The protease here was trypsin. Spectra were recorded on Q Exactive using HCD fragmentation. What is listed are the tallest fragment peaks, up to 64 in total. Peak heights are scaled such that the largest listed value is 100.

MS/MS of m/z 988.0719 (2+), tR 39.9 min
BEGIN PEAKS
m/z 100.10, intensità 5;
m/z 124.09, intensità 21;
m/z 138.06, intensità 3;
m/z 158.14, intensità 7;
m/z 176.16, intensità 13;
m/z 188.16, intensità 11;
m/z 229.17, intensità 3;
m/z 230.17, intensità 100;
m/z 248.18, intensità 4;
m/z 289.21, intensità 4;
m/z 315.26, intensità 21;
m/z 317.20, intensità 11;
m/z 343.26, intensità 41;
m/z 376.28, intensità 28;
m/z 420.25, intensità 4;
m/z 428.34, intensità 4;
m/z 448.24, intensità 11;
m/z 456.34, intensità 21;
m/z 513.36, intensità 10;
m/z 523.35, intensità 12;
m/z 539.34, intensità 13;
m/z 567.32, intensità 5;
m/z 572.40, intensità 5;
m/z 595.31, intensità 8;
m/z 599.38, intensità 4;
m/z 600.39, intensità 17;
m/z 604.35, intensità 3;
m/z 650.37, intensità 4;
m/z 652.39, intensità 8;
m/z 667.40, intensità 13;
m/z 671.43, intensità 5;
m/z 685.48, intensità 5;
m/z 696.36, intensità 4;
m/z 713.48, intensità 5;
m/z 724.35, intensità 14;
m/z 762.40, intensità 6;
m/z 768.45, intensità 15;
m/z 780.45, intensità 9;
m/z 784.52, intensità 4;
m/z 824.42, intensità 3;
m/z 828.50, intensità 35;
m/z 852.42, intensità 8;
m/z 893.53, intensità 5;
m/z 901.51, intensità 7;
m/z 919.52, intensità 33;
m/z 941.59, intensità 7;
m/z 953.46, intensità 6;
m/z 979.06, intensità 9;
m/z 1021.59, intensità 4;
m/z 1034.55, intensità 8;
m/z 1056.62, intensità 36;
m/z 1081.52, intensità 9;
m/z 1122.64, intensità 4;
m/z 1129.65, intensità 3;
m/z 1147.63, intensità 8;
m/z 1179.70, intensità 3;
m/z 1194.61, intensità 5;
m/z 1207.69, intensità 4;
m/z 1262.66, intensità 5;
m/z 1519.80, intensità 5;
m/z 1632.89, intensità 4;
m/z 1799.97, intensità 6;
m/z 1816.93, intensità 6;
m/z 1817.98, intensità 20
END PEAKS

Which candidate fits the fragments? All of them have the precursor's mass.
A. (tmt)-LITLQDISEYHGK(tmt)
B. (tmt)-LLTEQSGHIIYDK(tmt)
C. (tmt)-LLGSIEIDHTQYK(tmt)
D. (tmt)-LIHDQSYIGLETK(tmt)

Option C. Ion matches (b and y): 5 for A, 6 for B, 15 for C and 5 for D.

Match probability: 0.99
Assignments: y1 (376.28), y2 (539.34), y3 (667.40), y4 (768.45), y7^2 (567.32), y8 (1262.66), y11 (1519.80), y12 (1632.89), b1 (343.26), b2 (456.34), b3 (513.36), b4 (600.39), b5 (713.48), b9 (1207.69), b9^2 (604.35), y3-17 (650.37), a1 (315.26), a2 (428.34), a4 (572.40), a5 (685.48), a9 (1179.70), precursor-18^2 (979.06), intact tag (230.17)